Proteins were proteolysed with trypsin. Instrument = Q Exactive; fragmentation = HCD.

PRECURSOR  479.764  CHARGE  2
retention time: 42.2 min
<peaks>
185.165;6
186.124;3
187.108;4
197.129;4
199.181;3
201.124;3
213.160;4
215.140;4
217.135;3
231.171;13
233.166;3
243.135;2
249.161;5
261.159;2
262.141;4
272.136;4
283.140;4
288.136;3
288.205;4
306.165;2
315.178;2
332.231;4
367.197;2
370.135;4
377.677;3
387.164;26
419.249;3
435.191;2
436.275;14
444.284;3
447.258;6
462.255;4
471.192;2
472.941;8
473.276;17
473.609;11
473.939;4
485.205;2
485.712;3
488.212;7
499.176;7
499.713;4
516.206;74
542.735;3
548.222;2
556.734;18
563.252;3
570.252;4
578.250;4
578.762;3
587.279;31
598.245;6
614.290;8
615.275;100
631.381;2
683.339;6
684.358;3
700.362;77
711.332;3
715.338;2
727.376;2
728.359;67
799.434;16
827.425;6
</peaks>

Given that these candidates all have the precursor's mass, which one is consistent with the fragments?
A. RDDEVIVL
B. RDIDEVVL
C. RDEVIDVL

Answer: A
Tally of matched b and y ions: 7 for A, 4 for B and 4 for C.

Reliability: 99%
Fragment ions: y2-H2O (213.160) | y2 (231.171) | b2 (272.136) | b3-NH3 (370.135) | b3 (387.164) | a4 (488.212) | b4-NH3 (499.176) | b4 (516.206) | a5 (587.279) | b5-NH3 (598.245) | b5 (615.275) | a6 (700.362) | b6-NH3 (711.332) | b6 (728.359) | a7 (799.434) | b7 (827.425)